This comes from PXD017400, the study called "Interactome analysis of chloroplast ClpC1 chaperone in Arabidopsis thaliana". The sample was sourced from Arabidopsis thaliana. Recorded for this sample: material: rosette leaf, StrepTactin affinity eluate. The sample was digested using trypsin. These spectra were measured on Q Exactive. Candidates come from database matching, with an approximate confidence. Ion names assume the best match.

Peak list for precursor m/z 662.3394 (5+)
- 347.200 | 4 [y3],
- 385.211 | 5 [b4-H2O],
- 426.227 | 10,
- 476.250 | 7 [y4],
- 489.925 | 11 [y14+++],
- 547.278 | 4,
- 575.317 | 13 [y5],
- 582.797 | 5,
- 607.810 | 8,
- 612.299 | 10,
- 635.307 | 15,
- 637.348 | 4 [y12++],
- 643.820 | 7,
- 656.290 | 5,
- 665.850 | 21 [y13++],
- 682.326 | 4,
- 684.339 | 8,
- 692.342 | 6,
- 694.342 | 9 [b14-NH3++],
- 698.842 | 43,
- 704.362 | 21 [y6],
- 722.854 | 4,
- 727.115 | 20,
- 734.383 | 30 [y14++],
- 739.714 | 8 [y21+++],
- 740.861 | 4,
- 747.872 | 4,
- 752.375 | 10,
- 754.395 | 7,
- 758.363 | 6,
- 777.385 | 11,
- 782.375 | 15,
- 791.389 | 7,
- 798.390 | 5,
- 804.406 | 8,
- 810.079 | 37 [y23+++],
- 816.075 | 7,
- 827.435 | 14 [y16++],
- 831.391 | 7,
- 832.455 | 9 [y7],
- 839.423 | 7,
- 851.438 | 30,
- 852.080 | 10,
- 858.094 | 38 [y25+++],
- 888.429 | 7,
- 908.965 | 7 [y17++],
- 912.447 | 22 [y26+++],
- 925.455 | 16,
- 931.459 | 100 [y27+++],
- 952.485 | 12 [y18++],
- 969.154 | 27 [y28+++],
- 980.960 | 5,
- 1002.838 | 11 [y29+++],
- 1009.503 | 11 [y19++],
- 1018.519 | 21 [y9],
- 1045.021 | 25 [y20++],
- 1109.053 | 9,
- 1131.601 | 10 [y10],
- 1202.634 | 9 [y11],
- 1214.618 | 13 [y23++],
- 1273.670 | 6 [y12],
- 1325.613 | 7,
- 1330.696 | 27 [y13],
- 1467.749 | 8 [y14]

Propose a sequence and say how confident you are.
VTTTIGYGSPNKANSYSVHGAALGEKEVEATR 0.99

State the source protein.
Transketolase-1, chloroplastic (TKL-1, Q8RWV0), residues 322 to 353; number of other genes with the same peptide: 5.